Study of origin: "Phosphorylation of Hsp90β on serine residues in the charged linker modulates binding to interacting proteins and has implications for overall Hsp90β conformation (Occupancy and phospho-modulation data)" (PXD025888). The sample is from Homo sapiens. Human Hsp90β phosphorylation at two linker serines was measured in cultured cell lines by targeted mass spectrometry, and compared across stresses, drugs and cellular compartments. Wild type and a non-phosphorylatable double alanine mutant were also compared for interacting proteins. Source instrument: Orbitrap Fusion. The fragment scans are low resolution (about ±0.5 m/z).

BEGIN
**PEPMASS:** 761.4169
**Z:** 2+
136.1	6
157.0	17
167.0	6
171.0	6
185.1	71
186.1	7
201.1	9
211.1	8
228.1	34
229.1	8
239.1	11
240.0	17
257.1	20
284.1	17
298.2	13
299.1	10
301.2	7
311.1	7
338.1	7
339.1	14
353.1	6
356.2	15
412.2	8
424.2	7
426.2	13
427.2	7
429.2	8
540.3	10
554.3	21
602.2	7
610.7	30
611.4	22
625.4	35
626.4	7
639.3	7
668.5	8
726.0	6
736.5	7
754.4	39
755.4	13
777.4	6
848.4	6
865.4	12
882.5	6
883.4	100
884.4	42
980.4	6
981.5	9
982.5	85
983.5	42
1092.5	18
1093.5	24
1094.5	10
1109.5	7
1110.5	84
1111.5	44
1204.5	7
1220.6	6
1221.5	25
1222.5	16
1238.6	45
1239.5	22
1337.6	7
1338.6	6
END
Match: LAVQQVEEAQQLR(+10.01)
Estimated confidence: 99%
Calculated monoisotopic mass: 1520.8186 Da; Explained intensity: 73%; Protein: Golgi integral membrane protein 4 (GOLIM4, O00461); Location: 416-428; Taxon: Homo sapiens; Observed mass: 1520.819 Da
Peak annotations: 883.4 (y7); 982.5 (y8); 1110.5 (y9); 185.1 (y1 or b2); 1238.6 (y10); 1111.5 (y9 13C); 884.4 (y7 13C); 983.5 (y8 13C); 754.4 (y6); 625.4 (y5); 610.7 (y10-H2O 2+); 1221.5 (y10-NH3); 1093.5 (y9-NH3); 1239.5 (y10 13C); 554.3 (y4); 1092.5 (y9-H2O); 157.0 (a2); 284.1 (b3); 1222.5 (y10-NH3 13C); 426.2 (y3); 755.4 (y6 13C); 298.2 (y2); 865.4 (y7-H2O); 540.3 (b5); 1094.5 (y9-NH3 13C); 412.2 (b4); 626.4 (y5 13C); 639.3 (b6); 1220.6 (y10-H2O)